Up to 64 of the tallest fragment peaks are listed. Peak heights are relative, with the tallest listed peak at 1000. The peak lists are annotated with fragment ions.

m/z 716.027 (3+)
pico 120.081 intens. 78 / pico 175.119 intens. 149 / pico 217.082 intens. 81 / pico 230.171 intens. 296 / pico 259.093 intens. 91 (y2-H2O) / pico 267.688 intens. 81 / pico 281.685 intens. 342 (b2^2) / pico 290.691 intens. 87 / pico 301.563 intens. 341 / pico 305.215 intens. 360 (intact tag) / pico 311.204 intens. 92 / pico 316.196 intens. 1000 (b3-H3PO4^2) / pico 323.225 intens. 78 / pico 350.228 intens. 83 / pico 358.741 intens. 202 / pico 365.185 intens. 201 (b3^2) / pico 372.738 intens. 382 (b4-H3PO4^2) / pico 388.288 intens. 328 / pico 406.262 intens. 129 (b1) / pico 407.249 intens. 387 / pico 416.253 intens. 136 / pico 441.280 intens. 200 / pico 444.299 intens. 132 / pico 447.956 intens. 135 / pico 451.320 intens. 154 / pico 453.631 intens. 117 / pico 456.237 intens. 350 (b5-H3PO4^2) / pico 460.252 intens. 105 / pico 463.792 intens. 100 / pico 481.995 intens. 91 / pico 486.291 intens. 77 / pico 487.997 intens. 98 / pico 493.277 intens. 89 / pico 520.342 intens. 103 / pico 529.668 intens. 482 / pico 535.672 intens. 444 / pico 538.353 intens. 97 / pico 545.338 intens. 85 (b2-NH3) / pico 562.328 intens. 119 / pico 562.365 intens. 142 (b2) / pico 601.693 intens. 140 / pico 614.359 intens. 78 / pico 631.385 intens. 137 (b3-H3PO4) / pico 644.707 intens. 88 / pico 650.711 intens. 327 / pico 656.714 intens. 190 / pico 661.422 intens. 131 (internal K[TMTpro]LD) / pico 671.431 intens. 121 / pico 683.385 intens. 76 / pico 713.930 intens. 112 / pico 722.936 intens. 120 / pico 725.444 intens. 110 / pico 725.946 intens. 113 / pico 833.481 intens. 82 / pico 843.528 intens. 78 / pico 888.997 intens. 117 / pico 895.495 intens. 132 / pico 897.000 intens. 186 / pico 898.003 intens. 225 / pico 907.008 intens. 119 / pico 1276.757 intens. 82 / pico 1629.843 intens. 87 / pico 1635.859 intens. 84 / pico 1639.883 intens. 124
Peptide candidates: {"[TMTpro]-TRS[Phospho]IS[Phospho]LK[TMTpro]LDSEE": "low, 40%", "[TMTpro]-TRS[Phospho]ISLK[TMTpro]LDS[Phospho]EE": "very low, 15%"}
The peaks do not settle the modification site.

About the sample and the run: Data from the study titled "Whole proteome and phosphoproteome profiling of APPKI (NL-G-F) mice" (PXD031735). The sample was sourced from Mus musculus. Conditions of this sample: material: brain. Peptides were generated by digestion with trypsin. The instrument was Q Exactive HF, and the fragmentation method was HCD.